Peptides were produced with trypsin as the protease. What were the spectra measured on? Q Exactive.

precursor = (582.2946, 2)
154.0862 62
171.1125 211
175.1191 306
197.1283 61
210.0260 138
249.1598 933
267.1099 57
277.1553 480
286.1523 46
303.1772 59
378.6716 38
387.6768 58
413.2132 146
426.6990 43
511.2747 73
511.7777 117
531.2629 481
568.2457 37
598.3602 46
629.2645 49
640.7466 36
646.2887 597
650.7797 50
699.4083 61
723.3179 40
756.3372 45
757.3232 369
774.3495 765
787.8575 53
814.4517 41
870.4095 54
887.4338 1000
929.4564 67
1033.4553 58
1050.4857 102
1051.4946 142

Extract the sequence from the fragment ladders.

The 2+ precursor ion, m/z 582.2946, has neutral mass 1162.575 Da.

y ions read from the C-terminal end; the starting point is water plus a proton (19.018):
y1 175.1191: +156.1013 = R
y2 303.1772: +128.0581 = Q
y4 531.2629: +228.0857 = a gap that could be M + P, or N + N
y5 646.2887: +115.0258 = D
y6 774.3495: +128.0608 = Q
y7 887.4338: +113.0843 = L/I
y8 1050.4857: +163.0519 = Y
The last y ion falls 113.10 short of MH+, which corresponds to L/I

Partial sequence: LYLQD<228.0857>QR. Each L may be isoleucine.

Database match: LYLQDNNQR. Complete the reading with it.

The gap of 228.0857 is NN, calculated 228.086.
Calculated mass 1162.573 Da; observed 1162.575 Da.

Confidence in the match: 0.99
Peak identities: {"y7": 887.4338, "a2": 249.1598, "y6": 774.3495, "y5": 646.2887, "y4": 531.2629, "b2": 277.1553, "y6-NH3": 757.3232, "y1": 175.1191, "y8": 1050.4857, "y2": 303.1772, "y6 2+": 387.6768, "y7-NH3": 870.4095, "y5-NH3": 629.2645, "y2-NH3": 286.1523, "y6-H2O": 756.3372, "y6-H2O 2+": 378.6716}